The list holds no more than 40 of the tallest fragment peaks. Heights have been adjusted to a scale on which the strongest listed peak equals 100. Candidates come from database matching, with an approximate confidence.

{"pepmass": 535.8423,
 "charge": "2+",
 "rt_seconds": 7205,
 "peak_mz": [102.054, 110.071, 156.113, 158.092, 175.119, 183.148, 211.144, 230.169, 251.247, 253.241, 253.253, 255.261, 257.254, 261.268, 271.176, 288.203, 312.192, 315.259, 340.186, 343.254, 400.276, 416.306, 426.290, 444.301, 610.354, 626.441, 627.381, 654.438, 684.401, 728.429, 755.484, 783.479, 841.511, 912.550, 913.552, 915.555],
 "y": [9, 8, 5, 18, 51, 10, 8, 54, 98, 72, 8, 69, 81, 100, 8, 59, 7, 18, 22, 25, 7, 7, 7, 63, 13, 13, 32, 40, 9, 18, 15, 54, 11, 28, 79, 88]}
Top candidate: [TMT6plex]-LTPLELR
Reliability: fairly high, 95%
Close rivals: none found
Modifications: a TMT 6/10/11-plex tag on the N-terminus | Chemical formula: C46[13C]4H88N11[15N]O13 | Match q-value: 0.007 | Neutral mass: 1069.670 Da
Fragment ions: 175.119 y1 +R, 288.203 y2 +L, 627.381 y5 +PLE, 728.429 y6 +T, 343.254 b1 +[TMT6plex]-L, 444.301 b2 +T, 654.438 b4 +PL, 783.479 b5 +E, 158.092 y1-NH3, 271.176 y2-NH3, 610.354 y5-NH3, 426.290 b2-H2O, 315.259 a1, 416.306 a2, 626.441 a4, 755.484 a5, 312.192 internal-TPL, 340.186 internal-PLE, 102.054 imm E, 230.169 cleaved tag

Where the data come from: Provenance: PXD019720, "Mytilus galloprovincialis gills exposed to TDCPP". Organism(s): Mytilus galloprovincialis. Conditions of this sample: run type: fraction series; material: gills; mixed conditions: control, solvent control (acetone) and TDCPP 10 µg/L at 7 and 28 days; extract: high pH reversed-phase peptide fraction; fraction: fraction 6. The digesting enzyme was trypsin. Spectra were acquired on LTQ Orbitrap Elite.